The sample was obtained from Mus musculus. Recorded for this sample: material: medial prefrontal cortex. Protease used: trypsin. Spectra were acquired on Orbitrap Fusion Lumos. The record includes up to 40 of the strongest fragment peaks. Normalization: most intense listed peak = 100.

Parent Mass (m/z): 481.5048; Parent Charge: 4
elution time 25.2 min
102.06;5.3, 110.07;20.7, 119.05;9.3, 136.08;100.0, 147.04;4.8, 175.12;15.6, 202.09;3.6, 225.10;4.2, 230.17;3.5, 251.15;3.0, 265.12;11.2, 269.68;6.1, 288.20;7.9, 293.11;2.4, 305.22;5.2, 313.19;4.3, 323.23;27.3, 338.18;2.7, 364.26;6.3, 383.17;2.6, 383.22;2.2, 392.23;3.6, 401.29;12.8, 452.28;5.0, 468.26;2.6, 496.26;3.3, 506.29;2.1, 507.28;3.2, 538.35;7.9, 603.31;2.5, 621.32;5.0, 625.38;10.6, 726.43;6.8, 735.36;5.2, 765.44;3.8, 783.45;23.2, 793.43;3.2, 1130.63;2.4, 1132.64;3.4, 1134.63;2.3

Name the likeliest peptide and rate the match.
(tmtpro)-YEDSNNLGTSHLLR
Match confidence: 0.99

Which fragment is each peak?
136.08: Y immonium, 783.45: y7, 110.07: H immonium, 175.12: y1, 401.29: y3, 625.38: y5, 538.35: y4, 288.20: y2, 726.43: y6, 269.68: y4++, 102.06: E immonium, 305.22: tag ion, 313.19: y5++, 225.10: int. SH, 765.44: y7-H2O, 392.23: y7++, 251.15: int. HL, 338.18: int. SHL, 383.17: int. GTSH, 383.22: y7-H2O++

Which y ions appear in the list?
y1, y2, y3, y4, y5, y6 and y7.

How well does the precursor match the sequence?
The error is +4.3 ppm, given a calculated m/z of 481.5027.

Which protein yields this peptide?
Cytochrome b-c1 complex subunit 2, mitochondrial (Uqcrc2, Q9DB77), residues 71 to 84.

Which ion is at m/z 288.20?
For m/z 288.20, the assignment is y2: the last 2 residues (LR), charge 1+.